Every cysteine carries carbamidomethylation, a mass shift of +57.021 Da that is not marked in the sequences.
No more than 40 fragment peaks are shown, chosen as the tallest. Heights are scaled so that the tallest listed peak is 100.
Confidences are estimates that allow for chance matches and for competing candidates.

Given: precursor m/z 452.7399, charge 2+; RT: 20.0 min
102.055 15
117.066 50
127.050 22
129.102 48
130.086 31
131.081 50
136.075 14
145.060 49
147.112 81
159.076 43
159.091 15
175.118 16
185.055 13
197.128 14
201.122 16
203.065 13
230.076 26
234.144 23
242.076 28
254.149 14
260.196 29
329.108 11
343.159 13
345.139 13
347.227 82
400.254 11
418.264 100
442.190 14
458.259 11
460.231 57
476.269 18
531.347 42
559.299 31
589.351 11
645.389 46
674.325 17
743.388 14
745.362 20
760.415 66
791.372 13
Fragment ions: y1 +K = 147.112, y2 +L = 260.196, y3 +S = 347.227, y4 +A = 418.264, y5 +L = 531.347, y6 +N = 645.389, y7 +D = 760.415, b2 +GS = 145.060, y1-H2O = 129.102, y1-NH3 = 130.086, y4-H2O = 400.254, y4-NH3^2 = 201.122, y7-NH3 = 743.388, b2-H2O = 127.050, b3-H2O = 242.076, a2 = 117.066, internal AS-CO = 131.081, internal AS = 159.076, internal SD-H2O = 185.055, internal SD = 203.065, internal DN = 230.076, internal DNL = 343.159
Rank 1: GSDNLASLK 99%
PTMs: none; Formula: C37H65N11O15; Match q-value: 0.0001; From protein: Hypoxanthine phosphoribosyltransferase (LOC116301733, A0A6P8IJT1); Residues: 118-126; Precursor neutral mass: 903.465 Da; Residues whose order the peaks leave open: G1-S2

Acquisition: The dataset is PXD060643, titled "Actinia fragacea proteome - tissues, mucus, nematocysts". Species sampled: Actinia fragacea. Protein digestion was performed with trypsin. Instrument used: Q Exactive HF. Fragmentation used: HCD.